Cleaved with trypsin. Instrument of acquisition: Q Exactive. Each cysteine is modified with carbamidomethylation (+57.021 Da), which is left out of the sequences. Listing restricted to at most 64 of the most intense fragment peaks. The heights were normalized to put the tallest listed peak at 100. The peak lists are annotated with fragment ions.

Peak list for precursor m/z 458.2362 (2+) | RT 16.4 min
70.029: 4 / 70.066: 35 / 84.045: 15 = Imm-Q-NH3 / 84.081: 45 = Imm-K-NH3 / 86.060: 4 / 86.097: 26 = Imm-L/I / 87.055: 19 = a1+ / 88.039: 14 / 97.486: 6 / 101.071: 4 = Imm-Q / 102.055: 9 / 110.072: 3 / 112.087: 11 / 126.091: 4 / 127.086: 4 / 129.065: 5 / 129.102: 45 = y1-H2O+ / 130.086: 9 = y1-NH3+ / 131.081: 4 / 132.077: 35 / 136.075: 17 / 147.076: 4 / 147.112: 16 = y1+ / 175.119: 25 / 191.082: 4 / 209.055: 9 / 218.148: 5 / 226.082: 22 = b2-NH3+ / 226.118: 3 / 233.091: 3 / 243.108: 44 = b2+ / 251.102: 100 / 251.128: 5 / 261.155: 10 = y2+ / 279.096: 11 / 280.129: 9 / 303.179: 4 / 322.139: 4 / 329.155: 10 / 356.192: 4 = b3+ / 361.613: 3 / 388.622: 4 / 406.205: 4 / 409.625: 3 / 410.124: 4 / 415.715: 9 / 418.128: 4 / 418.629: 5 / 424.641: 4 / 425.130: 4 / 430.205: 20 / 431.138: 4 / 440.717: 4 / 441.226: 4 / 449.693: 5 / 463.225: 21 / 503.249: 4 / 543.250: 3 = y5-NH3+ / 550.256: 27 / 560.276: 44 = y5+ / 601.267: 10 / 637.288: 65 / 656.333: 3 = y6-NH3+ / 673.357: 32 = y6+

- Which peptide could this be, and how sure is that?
  NQIGNQNK
Assignment confidence: confident
Competing matches: none

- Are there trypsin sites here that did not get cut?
  None were missed.

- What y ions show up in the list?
  y1, y2, y5 and y6.